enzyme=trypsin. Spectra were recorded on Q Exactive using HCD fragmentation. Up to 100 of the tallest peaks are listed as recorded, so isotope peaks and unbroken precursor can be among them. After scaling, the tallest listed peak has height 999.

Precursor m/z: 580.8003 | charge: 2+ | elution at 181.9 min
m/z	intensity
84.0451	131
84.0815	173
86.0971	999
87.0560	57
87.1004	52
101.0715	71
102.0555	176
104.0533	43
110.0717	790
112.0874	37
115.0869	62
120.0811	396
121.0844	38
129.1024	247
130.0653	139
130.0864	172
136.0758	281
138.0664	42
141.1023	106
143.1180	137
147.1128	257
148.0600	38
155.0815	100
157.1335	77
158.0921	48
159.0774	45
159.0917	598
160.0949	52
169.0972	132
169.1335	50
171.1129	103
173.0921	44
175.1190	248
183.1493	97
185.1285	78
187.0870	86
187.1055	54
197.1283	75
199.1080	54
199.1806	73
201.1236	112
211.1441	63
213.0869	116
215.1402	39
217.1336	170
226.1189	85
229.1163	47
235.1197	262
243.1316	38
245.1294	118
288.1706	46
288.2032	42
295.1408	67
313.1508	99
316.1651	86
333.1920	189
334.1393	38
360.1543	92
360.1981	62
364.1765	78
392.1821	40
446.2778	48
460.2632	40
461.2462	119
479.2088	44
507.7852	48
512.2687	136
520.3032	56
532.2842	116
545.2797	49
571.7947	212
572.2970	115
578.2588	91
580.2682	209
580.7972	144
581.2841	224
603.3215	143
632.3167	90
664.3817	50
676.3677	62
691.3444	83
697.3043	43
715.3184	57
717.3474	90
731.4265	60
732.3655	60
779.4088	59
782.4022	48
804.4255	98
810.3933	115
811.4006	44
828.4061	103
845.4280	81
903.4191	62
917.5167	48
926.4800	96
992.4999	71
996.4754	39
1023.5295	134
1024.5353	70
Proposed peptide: HPFDFALWK
ID confidence: 0.99
Modifications: none
Chemical formula: C59H77N13O12
Precursor mass error: +3.9 ppm
Intensity explained: 56%
Bonds covered: 7 of 8
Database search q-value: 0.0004
Ion assignments: 147.1128 = y1, 333.1920 = y2, 446.2778 = y3, 664.3817 = y5, 779.4088 = y6, 926.4800 = y7, 1023.5295 = y8, 512.2687 = y8 2+, 235.1197 = b2, 715.3184 = b6, 828.4061 = b7, 129.1024 = y1-H2O, 130.0864 = y1-NH3, 316.1651 = y2-NH3, 364.1765 = b3-H2O, 479.2088 = b4-H2O, 697.3043 = b6-H2O, 810.3933 = b7-H2O, 996.4754 = b8-H2O, 571.7947 = precursor-H2O 2+, 580.7972 = precursor 2+, 157.1335 = int AL-CO, 185.1285 = int AL, 217.1336 = int PF-CO, 245.1294 = int PF, 334.1393 = int DFA, 360.1543 = int PFD, 578.2588 = int PFDFA, 691.3444 = int PFDFAL, 84.0815 = imm(K-NH3), 86.0971 = imm(L/I), 110.0717 = imm(H), 120.0811 = imm(F), 159.0917 = imm(W), 87.1004 = imm(L/I) M+1, 121.0844 = imm(F) M+1, 160.0949 = imm(W) M+1, 572.2970 = precursor-H2O 2+ M+1, 811.4006 = b7-H2O M+1, 1024.5353 = y8 M+1